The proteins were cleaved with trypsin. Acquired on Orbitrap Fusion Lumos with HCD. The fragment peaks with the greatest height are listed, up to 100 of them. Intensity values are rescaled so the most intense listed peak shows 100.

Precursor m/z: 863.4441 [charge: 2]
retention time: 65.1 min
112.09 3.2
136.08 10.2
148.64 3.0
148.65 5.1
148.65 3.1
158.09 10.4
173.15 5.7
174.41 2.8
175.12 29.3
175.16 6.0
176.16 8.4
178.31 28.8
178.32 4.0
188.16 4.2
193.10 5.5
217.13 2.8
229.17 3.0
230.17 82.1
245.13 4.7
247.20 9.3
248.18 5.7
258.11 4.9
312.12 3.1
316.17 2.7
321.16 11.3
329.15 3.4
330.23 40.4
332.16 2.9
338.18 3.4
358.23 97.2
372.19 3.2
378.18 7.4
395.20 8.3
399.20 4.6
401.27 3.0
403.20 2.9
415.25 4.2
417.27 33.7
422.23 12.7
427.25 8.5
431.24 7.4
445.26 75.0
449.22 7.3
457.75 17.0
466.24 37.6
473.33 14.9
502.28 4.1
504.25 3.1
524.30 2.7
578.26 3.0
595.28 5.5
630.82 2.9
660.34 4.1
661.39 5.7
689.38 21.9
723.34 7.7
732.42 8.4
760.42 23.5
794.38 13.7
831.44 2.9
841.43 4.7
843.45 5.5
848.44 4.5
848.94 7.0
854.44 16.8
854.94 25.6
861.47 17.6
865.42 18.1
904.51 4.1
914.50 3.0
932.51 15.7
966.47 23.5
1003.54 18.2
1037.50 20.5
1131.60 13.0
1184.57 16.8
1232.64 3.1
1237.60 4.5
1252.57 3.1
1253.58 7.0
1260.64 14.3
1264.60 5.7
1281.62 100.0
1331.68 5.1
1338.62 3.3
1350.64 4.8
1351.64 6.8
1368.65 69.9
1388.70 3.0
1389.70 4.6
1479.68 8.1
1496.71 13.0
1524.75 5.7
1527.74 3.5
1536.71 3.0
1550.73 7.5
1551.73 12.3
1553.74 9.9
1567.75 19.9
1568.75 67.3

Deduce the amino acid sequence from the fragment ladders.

In neutral form, the 2+ precursor at m/z 863.4441 has a mass of 1724.874 Da.

Series: y; read from: C-terminus; start: water plus a proton (19.018):
y1 175.12: +156.10 = R
y2 338.18: +163.06 = Y
y3 395.20: +57.02 = G
y4 466.24: +71.04 = A
y5 595.28: +129.04 = E
y6 723.34: +128.06 = Q
y7 794.38: +71.04 = A
y8 865.42: +71.04 = A
y9 966.47: +101.05 = T
y10 1037.50: +71.03 = A
y11 1184.57: +147.07 = F
y12 1281.62: +97.05 = P
y13 1368.65: +87.03 = S
The gap from the last y ion to the whole peptide (MH+) is 357.23, which corresponds to Q with the terminal +229.16

With a proton (1.007) as the starting point, the b ladder from the N-terminus reads:
b1 358.23: +357.22 = Q with the terminal +229.16
b2 445.26: +87.03 = S
b4 689.38: +244.12 = a gap (could be F + P, or L/I + M, in either order)
b5 760.42: +71.04 = A
b6 861.47: +101.05 = T
b7 932.51: +71.04 = A
b8 1003.54: +71.03 = A
b9 1131.60: +128.06 = Q
b10 1260.64: +129.04 = E
b11 1331.68: +71.04 = A
b12 1388.70: +57.02 = G
Delta (MH+ - H2O - last b): 319.17 = a gap (could be R + Y, in either order)

Match: [TMT6plex]-QSPFATAAQEAGYR, calculated mass 1724.868 Da.

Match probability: 99%
Annotated peaks: 112.09 is immonium R-NH3, 136.08 is immonium Y, 158.09 is y1-NH3, 175.12 is y1, 217.13 is internal PF-CO, 230.17 is tag ion, 245.13 is internal PF, 258.11 is internal QE, 316.17 is internal PFA, 321.16 is y2-NH3, 329.15 is internal AQE, 330.23 is a1, 332.16 is internal SPF, 338.18 is y2, 358.23 is b1, 372.19 is internal TAAQ, 378.18 is y3-NH3, 395.20 is y3, 403.20 is internal SPFA, 417.27 is a2, 427.25 is b2-H2O, 445.26 is b2, 449.22 is y4-NH3, 466.24 is y4, 524.30 is b3-H2O, 578.26 is y5-NH3, 595.28 is y5, 661.39 is a4, 689.38 is b4, 723.34 is y6, 732.42 is a5, 760.42 is b5, 794.38 is y7, 843.45 is b6-H2O, 854.44 is precursor-H2O++, 854.94 is precursor-NH3++, 861.47 is b6, 865.42 is y8, 904.51 is a7, 914.50 is b7-H2O, 932.51 is b7, 966.47 is y9, 1003.54 is b8, 1037.50 is y10, 1131.60 is b9, 1184.57 is y11, 1232.64 is a10, 1260.64 is b10, 1264.60 is y12-NH3, 1281.62 is y12, 1331.68 is b11, 1350.64 is y13-H2O, 1351.64 is y13-NH3, 1368.65 is y13, 1388.70 is b12, 1389.70 is b12 13C